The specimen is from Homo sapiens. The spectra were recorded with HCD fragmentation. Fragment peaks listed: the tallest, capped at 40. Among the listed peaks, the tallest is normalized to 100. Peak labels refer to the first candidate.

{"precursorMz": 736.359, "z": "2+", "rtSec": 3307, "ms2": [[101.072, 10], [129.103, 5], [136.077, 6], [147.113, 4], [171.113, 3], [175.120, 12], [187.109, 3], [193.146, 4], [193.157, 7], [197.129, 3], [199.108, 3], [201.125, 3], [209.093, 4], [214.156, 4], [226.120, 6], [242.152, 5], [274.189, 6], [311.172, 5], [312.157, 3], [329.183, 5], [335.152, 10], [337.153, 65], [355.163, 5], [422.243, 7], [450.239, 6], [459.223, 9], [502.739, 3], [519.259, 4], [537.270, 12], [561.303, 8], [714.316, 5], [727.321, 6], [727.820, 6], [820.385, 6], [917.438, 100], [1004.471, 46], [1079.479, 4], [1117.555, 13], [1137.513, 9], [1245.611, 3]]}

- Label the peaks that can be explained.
  175.120 [y1]; 274.189 [y2]; 561.303 [y5]; 820.385 [y8]; 917.438 [y9]; 459.223 [y9²⁺]; 1004.471 [y10]; 502.739 [y10²⁺]; 1117.555 [y11]; 1245.611 [y12]; 355.163 [b3]; 209.093 [b2-H2O]; 337.153 [b3-H2O]; 450.239 [b4-H2O]; 537.270 [b5-H2O]; 199.108 [a2]; 201.125 [int(LS)]; 214.156 [int(QL-CO)]; 226.120 [int(PQ)]; 242.152 [int(QL)]; 311.172 [int(QLS-H2O)]; 329.183 [int(QLS)]; 101.072 [Q immonium]

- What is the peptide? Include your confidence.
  {"EPQLSPGSDASEVR": "99%"}

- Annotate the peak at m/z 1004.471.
  That peak, m/z 1004.471, is y10: the last 10 residues (SPGSDASEVR), charge 1+.